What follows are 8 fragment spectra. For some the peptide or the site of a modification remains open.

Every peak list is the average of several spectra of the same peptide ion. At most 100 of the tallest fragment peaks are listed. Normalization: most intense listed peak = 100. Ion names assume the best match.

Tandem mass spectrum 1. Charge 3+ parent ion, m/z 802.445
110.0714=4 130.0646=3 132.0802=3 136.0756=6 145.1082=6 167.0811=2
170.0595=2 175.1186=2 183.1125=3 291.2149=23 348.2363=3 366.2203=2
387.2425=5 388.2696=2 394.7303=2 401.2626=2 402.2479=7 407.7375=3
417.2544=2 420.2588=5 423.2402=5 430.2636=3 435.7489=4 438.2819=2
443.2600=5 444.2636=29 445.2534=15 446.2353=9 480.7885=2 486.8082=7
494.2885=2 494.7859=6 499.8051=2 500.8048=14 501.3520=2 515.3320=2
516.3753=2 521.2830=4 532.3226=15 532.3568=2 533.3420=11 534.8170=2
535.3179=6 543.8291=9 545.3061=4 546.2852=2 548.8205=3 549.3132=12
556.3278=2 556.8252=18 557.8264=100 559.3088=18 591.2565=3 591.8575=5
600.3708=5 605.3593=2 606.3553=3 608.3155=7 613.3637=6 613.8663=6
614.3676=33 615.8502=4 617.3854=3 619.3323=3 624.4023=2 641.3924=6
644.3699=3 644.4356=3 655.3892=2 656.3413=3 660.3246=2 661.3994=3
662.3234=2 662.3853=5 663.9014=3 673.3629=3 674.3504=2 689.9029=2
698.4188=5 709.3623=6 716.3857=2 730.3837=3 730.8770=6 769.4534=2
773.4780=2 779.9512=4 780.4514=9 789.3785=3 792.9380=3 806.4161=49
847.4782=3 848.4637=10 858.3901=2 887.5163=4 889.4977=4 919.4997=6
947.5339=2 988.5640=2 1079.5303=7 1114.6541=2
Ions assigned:
- tag ion, 145.1082
- y1+, 175.1186
- b4++, 387.2425
- internal K(+144.10)Q, 401.2626
- b5-NH3++, 435.7489
- b5++, 444.2636
- b6++, 500.8048
- b2+, 516.3753
- y4+, 521.2830
- b7-H2O++, 548.8205
- b7-NH3++, 549.3132
- b7++, 557.8264
- b8-H2O++, 605.3593
- y5+, 608.3155
- b8++, 614.3676
- b3+, 644.4356
- b9-NH3++, 655.3892
- b9++, 663.9014
- y6+, 709.3623
- b4+, 773.4780
- y7+, 806.4161
- b5+, 887.5163
- y8+, 919.4997
- y9+, 1079.5303
- b7+, 1114.6541
Peptide matches: {"(+144.10)-VK(+144.10)QENLNLVC(+57.02)IPTSFQAR": "secure, 99%"}
Bond coverage: 14 of 17

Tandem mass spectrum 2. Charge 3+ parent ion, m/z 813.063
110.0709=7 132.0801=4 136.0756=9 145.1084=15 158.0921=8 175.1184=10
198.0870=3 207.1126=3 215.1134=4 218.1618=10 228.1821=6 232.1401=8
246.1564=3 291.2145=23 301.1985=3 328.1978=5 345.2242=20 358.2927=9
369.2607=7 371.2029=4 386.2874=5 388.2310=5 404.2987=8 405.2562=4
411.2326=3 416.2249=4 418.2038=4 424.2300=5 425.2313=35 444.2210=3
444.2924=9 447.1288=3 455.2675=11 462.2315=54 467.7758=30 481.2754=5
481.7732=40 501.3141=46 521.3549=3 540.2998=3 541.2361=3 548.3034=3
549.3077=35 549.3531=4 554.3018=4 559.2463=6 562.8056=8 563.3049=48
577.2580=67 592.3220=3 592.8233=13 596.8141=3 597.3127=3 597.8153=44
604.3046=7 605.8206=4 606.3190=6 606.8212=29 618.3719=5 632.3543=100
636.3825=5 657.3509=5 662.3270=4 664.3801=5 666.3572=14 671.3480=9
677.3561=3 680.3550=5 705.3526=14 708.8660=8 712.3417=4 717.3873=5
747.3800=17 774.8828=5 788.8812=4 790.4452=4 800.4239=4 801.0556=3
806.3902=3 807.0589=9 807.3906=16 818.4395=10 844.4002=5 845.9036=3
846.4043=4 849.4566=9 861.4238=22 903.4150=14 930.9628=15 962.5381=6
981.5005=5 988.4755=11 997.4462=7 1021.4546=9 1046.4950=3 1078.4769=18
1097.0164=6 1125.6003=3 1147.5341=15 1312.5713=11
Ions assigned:
- Y immonium, 136.0756
- tag ion, 145.1084
- y1-NH3+, 158.0921
- y1+, 175.1184
- y2-NH3+, 215.1134
- a1+, 218.1618
- y2+, 232.1401
- b1+, 246.1564
- y3-NH3+, 328.1978
- y3+, 345.2242
- internal K(+144.10)L-CO, 358.2927
- internal K(+144.10)L, 386.2874
- internal DK(+144.10), 388.2310
- b5-H2O++, 416.2249
- b5++, 425.2313
- b3-H2O+, 444.2210
- y4+, 444.2924
- internal GC(+57.02)ND, 447.1288
- b3+, 462.2315
- b6++, 481.7732
- y5+, 501.3141
- internal K(+144.10)LY, 549.3531
- b7-H2O++, 554.3018
- b4-H2O+, 559.2463
- b7++, 563.3049
- b4+, 577.2580
- b8-H2O++, 597.8153
- internal TDDK(+144.10), 604.3046
- b8++, 606.8212
- y6+, 632.3543
- internal K(+144.10)LYS, 636.3825
- internal DK(+144.10)LY, 664.3801
- b9-H2O++, 671.3480
- b9++, 680.3550
- b10++, 708.8660
- y7+, 747.3800
- b11++, 788.8812
- parent-H2O+++, 807.0589
- parent-NH3+++, 807.3906
- y8-NH3+, 844.4002
- b12++, 845.9036
- b12++ 13C, 846.4043
- b5+, 849.4566
- y8+, 861.4238
- b13++, 903.4150
- y15++, 930.9628
- b6+, 962.5381
- y16++, 988.4755
- b15++, 997.4462
- y9+, 1021.4546
- y10+, 1078.4769
- b7+, 1125.6003
- y12+, 1312.5713
Peptide matches: {"(+144.10)-TTDDK(+144.10)LYSFGC(+57.02)NDMGVLGR": "secure, 99%"}
Bond coverage: 17 of 18

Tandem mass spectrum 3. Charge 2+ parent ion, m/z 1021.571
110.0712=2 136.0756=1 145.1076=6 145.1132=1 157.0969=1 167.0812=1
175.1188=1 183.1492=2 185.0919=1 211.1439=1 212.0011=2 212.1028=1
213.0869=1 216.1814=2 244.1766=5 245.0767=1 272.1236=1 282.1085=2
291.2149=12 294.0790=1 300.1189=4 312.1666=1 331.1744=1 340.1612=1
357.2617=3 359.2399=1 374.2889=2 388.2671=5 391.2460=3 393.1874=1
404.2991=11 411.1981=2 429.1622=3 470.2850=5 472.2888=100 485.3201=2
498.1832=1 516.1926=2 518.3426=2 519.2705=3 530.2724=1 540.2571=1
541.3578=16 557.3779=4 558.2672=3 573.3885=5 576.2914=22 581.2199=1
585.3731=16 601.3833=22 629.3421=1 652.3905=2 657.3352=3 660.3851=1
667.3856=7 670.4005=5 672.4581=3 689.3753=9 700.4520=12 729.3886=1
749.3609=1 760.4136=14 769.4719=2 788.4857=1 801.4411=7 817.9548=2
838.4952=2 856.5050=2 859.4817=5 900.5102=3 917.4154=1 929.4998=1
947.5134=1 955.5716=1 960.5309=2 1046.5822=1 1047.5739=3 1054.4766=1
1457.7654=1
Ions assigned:
- H immonium, 110.0712
- tag ion, 145.1076
- internal LP-CO, 183.1492
- internal LP, 211.1439
- internal PGG, 212.1028
- a1+, 216.1814
- b1+, 244.1766
- y1+, 291.2149
- internal PGGGA, 340.1612
- b2+, 357.2617
- y2+, 404.2991
- internal PGGGAA, 411.1981
- b3+, 472.2888
- y3+, 541.3578
- a4+, 557.3779
- b4+, 585.3731
- y4-H2O+, 652.3905
- y4+, 670.4005
- y13++, 729.3886
- y5+, 801.4411
- y6+, 900.5102
- y7+, 1047.5739
- y13+, 1457.7654
Peptide matches: {"(+144.10)-VIDLPGGGAAFVMEHLK(+144.10)": "secure, 99%"}
Bond coverage: 11 of 16

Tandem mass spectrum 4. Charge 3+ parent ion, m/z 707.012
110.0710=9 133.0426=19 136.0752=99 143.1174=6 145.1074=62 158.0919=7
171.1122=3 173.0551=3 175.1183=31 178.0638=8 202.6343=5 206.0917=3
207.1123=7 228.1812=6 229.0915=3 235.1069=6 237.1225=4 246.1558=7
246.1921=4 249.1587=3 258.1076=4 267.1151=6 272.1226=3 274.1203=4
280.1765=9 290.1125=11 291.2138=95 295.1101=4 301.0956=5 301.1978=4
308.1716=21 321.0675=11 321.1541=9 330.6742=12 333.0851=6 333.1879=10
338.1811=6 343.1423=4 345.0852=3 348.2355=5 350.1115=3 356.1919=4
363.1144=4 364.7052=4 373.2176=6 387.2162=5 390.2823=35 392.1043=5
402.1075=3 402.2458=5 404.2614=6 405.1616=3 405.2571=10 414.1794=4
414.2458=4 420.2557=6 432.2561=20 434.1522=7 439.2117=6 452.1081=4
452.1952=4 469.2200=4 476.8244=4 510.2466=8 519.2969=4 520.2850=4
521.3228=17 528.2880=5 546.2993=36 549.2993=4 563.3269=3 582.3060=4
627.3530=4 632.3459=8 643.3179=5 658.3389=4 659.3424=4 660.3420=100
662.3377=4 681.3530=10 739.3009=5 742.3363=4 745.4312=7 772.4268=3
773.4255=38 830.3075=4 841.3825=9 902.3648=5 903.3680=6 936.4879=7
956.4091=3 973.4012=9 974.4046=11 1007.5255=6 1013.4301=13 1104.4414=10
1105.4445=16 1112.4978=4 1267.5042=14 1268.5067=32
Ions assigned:
- C(cam) immonium, 133.0426
- Y immonium, 136.0752
- internal AV-CO, 143.1174
- tag ion, 145.1074
- internal AV, 171.1122
- internal GD, 173.0551
- internal YA-CO, 207.1123
- internal NN, 229.0915
- internal YA, 235.1069
- b1+, 246.1558
- internal VGD, 272.1226
- y1+, 291.2138
- internal C(+57.02)C(+57.02), 321.0675
- internal GDC(+57.02), 333.0851
- b2+, 333.1879
- y2+, 390.2823
- a3+, 404.2614
- b3-H2O+, 414.2458
- b3+, 432.2561
- internal C(+57.02)C(+57.02)M, 452.1081
- y3+, 521.3228
- b4-H2O+, 528.2880
- b4+, 546.2993
- a5+, 632.3459
- b5-NH3+, 643.3179
- b5+, 660.3420
- y4+, 681.3530
- a6+, 745.4312
- b6+, 773.4255
- y5+, 841.3825
- b7+, 936.4879
- y6+, 956.4091
- b8+, 1007.5255
- y7+, 1013.4301
- y8+, 1112.4978
Peptide matches: {"(+144.10)-TSVNNIYAVGDC(+57.02)C(+57.02)MVK(+144.10)": "secure, 99%"}
Bond coverage: 15 of 15

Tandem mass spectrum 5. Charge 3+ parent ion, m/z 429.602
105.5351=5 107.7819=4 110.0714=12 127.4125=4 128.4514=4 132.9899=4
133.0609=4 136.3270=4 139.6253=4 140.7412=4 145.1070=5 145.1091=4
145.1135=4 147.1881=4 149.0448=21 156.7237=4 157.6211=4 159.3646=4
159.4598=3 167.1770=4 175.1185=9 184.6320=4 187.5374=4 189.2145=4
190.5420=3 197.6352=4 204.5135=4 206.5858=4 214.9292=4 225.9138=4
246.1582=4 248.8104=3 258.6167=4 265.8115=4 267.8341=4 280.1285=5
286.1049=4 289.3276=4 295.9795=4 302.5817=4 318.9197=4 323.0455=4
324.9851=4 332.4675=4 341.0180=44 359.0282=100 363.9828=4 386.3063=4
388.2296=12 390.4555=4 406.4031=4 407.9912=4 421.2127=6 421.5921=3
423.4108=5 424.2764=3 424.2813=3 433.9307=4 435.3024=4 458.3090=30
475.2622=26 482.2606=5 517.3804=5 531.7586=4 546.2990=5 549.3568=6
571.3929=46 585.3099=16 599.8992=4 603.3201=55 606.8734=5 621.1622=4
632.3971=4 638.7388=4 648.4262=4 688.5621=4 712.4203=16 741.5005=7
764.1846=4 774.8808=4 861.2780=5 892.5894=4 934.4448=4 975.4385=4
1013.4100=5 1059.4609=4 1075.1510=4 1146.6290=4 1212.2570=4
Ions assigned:
- tag ion, 145.1091
- y1+, 175.1185
- b1+, 246.1582
- y4+, 388.2296
- b3+, 458.3090
- y5+, 475.2622
- y6+, 546.2990
- b4+, 571.3929
- y7-H2O+, 585.3099
- y7+, 603.3201
- b6+, 741.5005
Peptide matches: {"(+144.10)-TLVLIGASGVGR": "secure, 99%"}
Bond coverage: 8 of 11

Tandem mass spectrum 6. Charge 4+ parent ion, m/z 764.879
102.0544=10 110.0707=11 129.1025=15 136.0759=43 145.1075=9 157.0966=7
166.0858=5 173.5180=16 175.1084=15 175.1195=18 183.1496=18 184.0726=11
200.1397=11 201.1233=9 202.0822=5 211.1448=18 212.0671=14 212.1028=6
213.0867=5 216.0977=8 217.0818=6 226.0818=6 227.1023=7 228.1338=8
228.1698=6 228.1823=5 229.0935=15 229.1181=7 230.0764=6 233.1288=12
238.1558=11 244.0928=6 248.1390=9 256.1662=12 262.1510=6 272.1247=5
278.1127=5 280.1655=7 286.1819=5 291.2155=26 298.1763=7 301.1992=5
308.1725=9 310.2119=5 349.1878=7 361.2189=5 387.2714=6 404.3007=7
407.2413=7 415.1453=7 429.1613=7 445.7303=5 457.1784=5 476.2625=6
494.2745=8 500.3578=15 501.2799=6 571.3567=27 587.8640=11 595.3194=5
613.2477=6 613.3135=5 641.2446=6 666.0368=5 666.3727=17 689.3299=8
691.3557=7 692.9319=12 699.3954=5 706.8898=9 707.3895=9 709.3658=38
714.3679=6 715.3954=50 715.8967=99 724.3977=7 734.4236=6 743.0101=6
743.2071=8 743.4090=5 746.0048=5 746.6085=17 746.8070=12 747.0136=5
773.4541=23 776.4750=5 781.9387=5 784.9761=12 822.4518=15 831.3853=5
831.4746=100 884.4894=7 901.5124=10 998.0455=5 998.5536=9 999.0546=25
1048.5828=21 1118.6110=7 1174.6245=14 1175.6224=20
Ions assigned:
- Y immonium, 136.0759
- tag ion, 145.1075
- y1+, 175.1195
- y2+, 262.1510
- y5++, 286.1819
- b1+, 308.1725
- internal PLV, 310.2119
- y3+, 361.2189
- b2+, 407.2413
- internal NNNN, 457.1784
- b3-H2O+, 476.2625
- b3+, 494.2745
- y5+, 571.3567
- b4+, 595.3194
- b5-H2O+, 691.3557
- b5+, 709.3658
- y6+, 734.4236
- b6+, 822.4518
- y7+, 831.4746
Peptide matches: {"(+144.10)-YVSTNITNNYNNNNNNNIPYPLVSR": "secure, 99%"}
Bond coverage: 12 of 24

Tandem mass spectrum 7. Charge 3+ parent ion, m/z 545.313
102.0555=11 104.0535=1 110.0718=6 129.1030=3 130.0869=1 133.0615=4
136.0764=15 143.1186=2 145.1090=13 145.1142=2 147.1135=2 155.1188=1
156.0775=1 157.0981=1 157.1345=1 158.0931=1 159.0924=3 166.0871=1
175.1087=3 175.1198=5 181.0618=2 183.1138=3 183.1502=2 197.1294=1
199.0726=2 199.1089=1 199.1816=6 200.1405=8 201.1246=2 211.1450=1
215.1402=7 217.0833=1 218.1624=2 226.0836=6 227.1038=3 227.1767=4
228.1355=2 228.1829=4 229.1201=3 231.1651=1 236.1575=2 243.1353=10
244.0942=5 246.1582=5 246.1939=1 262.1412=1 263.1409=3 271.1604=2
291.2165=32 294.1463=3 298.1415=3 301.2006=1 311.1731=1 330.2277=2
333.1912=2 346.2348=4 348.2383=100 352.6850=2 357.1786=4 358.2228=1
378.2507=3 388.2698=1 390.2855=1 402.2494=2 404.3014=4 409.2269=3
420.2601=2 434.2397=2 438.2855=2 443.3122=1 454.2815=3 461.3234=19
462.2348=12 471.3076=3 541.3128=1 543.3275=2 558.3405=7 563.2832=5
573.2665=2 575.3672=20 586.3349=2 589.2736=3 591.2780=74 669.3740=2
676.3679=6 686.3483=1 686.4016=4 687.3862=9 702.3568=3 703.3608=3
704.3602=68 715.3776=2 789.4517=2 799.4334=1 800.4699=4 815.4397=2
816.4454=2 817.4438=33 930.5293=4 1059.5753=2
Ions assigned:
- E immonium, 102.0555
- tag ion, 145.1090
- internal SE-H2O, 199.0726
- internal IL-CO, 199.1816
- internal NI-CO, 200.1405
- internal EI-CO, 215.1402
- internal SE, 217.0833
- a1+, 218.1624
- internal EN-H2O, 226.0836
- internal IL, 227.1767
- internal NI, 228.1355
- y3++, 231.1651
- internal EI, 243.1353
- internal EN, 244.0942
- b1+, 246.1582
- y1+, 291.2165
- y2-H2O+, 330.2277
- b2+, 333.1912
- y2+, 348.2383
- internal LEN, 357.1786
- a3+, 434.2397
- y3-H2O+, 443.3122
- y3+, 461.3234
- b3+, 462.2348
- y4-NH3+, 558.3405
- a4+, 563.2832
- b4-H2O+, 573.2665
- y4+, 575.3672
- b4+, 591.2780
- a5+, 676.3679
- b5-H2O+, 686.3483
- y5-H2O+, 686.4016
- y5-NH3+, 687.3862
- b5+, 704.3602
- a6+, 789.4517
- b6-H2O+, 799.4334
- y6-NH3+, 800.4699
- b6+, 817.4438
- b7+, 930.5293
- b8+, 1059.5753
Peptide matches: {"(+144.10)-TSEEILLENIGK(+144.10)": "secure, 99%"}
Bond coverage: 11 of 11

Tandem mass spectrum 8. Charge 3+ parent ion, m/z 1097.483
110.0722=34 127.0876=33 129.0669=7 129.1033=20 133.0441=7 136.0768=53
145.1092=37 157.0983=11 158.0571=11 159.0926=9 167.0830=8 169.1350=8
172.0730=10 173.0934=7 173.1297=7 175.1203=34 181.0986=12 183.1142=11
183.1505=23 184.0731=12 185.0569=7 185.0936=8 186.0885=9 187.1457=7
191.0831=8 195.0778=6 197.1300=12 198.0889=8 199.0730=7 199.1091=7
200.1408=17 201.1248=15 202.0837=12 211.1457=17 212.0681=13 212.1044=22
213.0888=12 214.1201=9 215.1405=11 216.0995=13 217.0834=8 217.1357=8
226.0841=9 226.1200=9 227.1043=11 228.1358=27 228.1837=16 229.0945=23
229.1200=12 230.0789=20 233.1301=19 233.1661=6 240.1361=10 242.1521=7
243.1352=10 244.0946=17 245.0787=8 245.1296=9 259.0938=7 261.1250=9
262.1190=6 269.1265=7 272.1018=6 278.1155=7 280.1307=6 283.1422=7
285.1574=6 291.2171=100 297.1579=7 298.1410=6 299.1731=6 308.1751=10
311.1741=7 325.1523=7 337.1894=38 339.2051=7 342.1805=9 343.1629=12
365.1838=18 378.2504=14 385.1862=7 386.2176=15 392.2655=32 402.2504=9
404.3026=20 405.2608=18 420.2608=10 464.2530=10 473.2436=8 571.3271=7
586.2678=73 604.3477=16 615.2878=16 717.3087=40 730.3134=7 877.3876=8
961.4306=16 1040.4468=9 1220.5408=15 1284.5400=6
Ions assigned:
- Y immonium, 136.0768
- tag ion, 145.1092
- y1+, 175.1203
- b1+, 308.1751
- y3-CH4SO+, 386.2176
- b3+, 586.2678
- y5-CH4SO+, 615.2878
- b4+, 717.3087
- y6-CH4SO+, 730.3134
- y7-CH4SO+, 877.3876
- b6+, 961.4306
- y8-CH4SO+, 1040.4468
- y10-CH4SO+, 1284.5400
Peptide matches: {"(+144.10)-YYDMPFIDNIANNLNPM(+15.99)YFDNDM(+15.99)QR": "uncertain, 60%"}

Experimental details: Sampled organism(s): Plasmodium falciparum. Ion dissociation was performed by HCD.